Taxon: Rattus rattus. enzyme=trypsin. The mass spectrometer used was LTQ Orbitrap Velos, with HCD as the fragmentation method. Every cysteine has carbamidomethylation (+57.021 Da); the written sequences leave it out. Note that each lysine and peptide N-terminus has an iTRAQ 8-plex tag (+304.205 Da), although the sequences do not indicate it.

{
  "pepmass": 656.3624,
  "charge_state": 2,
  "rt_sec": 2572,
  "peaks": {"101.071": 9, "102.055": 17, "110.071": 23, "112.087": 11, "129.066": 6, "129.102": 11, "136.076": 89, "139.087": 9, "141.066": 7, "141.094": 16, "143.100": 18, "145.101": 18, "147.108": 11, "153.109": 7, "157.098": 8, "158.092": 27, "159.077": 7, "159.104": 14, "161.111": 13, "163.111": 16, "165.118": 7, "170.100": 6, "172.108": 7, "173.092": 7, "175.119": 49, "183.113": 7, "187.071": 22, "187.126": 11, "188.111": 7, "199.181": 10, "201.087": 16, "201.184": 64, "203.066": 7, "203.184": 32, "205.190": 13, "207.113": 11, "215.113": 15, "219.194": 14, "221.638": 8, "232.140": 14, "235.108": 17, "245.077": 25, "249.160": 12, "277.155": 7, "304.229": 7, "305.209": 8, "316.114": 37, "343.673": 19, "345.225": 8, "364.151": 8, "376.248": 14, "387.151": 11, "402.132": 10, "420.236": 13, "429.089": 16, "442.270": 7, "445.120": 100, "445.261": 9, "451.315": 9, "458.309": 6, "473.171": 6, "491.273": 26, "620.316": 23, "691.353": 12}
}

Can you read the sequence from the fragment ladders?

The precursor at m/z 656.3624, charge 2+, has a neutral mass of 1310.710 Da.

Take water plus a proton (19.018) as the start and read the y series from the C-terminus:
y1 175.119: +156.101 = R
y2 232.140: +57.021 = G
y3 345.225: +113.085 = L/I
y4 458.309: +113.084 = L/I
End of the y ladder to MH+: 853.41 = an unread stretch

b ions in order from the N-terminus, measured from a proton (1.007):
b1 376.248: +375.241 = A with the terminal +304.21
b2 491.273: +115.025 = D
b3 620.316: +129.043 = E
b4 691.353: +71.037 = A

Across the two ladders, b 691.353 to the complement of y 458.309: 163.06 = Y

Peptide: ADEAYLIGR | calculated mass: 1310.714 Da. Note that the steps do not separate L from I.

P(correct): 99%
Explained peaks: y1 +R at 175.119; y2 +G at 232.140; y3 +I at 345.225; y4 +L at 458.309; b1 +A at 376.248; b2 +D at 491.273; b3 +E at 620.316; b4 +A at 691.353; y1-NH3 at 158.092; y2-NH3 at 215.113; internal DEA at 316.114; internal EAY at 364.151; immonium E at 102.055; immonium R-NH3 at 112.087; immonium Y at 136.076; intact tag at 305.209